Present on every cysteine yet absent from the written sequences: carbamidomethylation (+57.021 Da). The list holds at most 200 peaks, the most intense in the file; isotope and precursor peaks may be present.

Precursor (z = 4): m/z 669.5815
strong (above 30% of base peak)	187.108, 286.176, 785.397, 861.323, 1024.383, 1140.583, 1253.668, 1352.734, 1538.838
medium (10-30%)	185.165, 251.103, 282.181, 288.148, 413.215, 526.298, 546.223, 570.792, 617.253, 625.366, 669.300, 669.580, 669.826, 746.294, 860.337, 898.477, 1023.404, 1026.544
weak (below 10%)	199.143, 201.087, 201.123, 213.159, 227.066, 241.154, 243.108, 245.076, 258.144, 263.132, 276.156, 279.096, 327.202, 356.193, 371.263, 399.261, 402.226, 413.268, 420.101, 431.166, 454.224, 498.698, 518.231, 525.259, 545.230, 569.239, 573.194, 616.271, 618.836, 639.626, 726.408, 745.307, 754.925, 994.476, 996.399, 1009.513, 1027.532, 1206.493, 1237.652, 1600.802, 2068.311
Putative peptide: no confident match
Neutral mass: 2674.297 Da

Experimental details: Biological source: Homo sapiens. Recorded for this sample: material: cerebrospinal fluid. For digestion, trypsin was used. Data were collected on Q Exactive. Where isotope peaks gave a fragment's charge, it was converted to its singly charged m/z.